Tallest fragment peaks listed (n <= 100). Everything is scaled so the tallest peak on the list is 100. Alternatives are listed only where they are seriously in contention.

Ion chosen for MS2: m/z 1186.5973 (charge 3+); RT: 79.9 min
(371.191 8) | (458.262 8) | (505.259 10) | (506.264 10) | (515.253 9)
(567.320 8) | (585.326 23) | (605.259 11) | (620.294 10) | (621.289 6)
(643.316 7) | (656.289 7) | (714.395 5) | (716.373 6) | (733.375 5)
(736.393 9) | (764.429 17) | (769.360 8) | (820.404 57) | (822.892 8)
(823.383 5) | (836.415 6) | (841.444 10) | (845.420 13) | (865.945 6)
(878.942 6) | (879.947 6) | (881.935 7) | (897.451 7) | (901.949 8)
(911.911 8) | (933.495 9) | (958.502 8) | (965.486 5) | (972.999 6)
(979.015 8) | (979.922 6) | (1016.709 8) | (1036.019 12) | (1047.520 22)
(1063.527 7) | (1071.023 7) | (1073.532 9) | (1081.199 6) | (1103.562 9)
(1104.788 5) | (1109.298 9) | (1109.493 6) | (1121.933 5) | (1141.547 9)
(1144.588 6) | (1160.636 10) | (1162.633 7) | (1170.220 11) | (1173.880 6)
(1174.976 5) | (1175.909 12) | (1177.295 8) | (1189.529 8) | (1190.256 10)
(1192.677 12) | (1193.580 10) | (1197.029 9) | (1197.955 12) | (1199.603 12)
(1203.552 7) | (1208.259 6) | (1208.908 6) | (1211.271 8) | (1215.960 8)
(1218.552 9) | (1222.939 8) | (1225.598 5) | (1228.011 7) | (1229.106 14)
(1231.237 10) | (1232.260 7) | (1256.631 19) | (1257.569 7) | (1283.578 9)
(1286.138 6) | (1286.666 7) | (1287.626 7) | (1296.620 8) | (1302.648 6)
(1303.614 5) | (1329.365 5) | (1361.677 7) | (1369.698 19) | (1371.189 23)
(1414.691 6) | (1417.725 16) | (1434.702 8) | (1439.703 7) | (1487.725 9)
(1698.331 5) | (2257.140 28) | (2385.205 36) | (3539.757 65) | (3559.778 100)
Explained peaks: {"y4": 505.259, "y5 +D": 620.294, "y6 +I": 733.375, "y7 +S": 820.404, "y8 +L": 933.495, "y9 +N": 1047.520, "y10 +L": 1160.636, "y12 +EQ": 1417.725, "y20": 2257.140, "y21 +Q": 2385.205, "b6": 585.326, "b8 +QQ": 841.444, "y15-NH3²⁺": 836.415, "y19-NH3²⁺": 1063.527, "y25-NH3²⁺": 1414.691, "b6-H2O": 567.320, "int EQL": 371.191}
Best hit: ATELAVQQFNAQNNNILAEAEQLNLSIDQTEK
Conf.: highly likely
Runners-up: -
Chemical formula: C151H245N43O56; Share of listed intensity explained: 24%; Bonds covered: 12 of 31; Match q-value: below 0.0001; Precursor neutral mass: 3556.770 Da; Residues the ladder does not order: A1-V6, F9-A11, N13-A20, E21-Q22, Q29-K32

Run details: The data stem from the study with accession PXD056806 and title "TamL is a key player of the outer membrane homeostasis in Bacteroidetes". The specimen is from Flavobacterium johnsoniae. The protease used was trypsin. The instrument was timsTOF Pro.